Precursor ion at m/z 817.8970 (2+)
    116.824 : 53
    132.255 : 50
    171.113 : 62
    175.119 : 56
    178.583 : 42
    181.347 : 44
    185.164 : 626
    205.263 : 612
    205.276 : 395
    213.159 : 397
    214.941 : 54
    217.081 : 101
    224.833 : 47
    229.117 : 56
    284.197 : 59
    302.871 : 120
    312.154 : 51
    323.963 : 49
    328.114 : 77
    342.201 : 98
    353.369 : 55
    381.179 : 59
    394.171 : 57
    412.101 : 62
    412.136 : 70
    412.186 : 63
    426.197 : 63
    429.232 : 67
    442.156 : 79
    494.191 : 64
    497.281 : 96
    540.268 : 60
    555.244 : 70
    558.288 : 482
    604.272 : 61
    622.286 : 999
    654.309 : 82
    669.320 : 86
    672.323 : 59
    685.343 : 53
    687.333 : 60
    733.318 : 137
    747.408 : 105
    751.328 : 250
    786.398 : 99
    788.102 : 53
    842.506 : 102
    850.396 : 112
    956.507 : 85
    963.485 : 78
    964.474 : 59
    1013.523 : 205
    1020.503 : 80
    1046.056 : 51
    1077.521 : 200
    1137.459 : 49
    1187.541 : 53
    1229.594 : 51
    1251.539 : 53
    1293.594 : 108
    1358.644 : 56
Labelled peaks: {"y3": 381.179, "y6": 622.286, "y7": 751.328, "y8": 850.396, "y9": 963.485, "y10": 1020.503, "y11": 1077.521, "y13": 1293.594, "b2": 213.159, "b3": 342.201, "b4": 429.232, "b7": 672.323, "b10": 1013.523, "y6-CH4SO": 558.288, "y6-H2O": 604.272, "y7-CH4SO": 687.333, "y7-H2O": 733.318, "y8-CH4SO": 786.398, "y10-CH4SO": 956.507, "y13-CH4SO": 1229.594, "y14-CH4SO": 1358.644, "b5-H2O": 540.268, "b7-H2O": 654.309, "a2": 185.164, "int. GL": 171.113, "int. ES": 217.081, "int. VE": 229.117}
Candidate: LVESEGGLVQ[Deamidated]PGSSM[Oxidation]K - 0.95
Calculated mass: 1633.7869 Da; Source protein: Immunoglobulin heavy variable 5-16 (Ighv5-16, A0A0B4J1P4); Measured neutral mass: 1633.779 Da

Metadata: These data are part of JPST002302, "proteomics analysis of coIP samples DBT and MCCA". Sample species: Mus musculus. Proteins were subjected to digestion with trypsin. Spectra were acquired by HCD fragmentation; the instrument was Q Exactive.